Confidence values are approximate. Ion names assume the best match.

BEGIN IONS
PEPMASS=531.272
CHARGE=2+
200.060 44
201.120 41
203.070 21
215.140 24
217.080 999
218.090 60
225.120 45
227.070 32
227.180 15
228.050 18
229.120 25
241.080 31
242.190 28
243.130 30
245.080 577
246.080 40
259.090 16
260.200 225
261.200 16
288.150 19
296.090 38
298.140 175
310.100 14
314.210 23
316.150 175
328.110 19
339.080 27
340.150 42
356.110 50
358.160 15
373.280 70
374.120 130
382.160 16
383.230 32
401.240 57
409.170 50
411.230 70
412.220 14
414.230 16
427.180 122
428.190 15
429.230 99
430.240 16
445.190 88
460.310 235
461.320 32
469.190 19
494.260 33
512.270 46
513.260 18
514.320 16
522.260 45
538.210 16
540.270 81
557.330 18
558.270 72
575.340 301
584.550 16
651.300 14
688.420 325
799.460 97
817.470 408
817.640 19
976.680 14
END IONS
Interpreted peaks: 260.200 = y(2) +IK, 373.280 = y(3) +L, 460.310 = y(4) +S, 575.340 = y(5) +D, 688.420 = y(6) +L, 817.470 = y(7) +E, 245.080 = b(2) +DE, 374.120 = b(3) +E, 557.330 = y(5)-H2O, 799.460 = y(7)-H2O, 227.070 = b(2)-H2O, 356.110 = b(3)-H2O, 469.190 = b(4)-H2O, 217.080 = a(2), 522.260 = p-H2O²⁺, 229.120 = int. LD, 298.140 = int. LDS-H2O, 314.210 = int. SLI, 316.150 = int. LDS, 340.150 = int. ELD-H2O, 358.160 = int. ELD, 445.190 = int. ELDS
Possible sequences:
1) DEELDSLIK, probability 99%
Formula: C45H76N10O19
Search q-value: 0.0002
Precursor neutral mass: 1060.529 Da
Specificity: one end was not made by the enzyme
Stretches of unproven order: D1-E2, I8-K9

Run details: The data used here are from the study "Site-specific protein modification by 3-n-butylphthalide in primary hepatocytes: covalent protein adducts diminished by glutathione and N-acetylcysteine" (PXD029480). The biological material was derived from Rattus norvegicus. The proteins had been digested by trypsin. What were the spectra measured on? Q Exactive HF-X.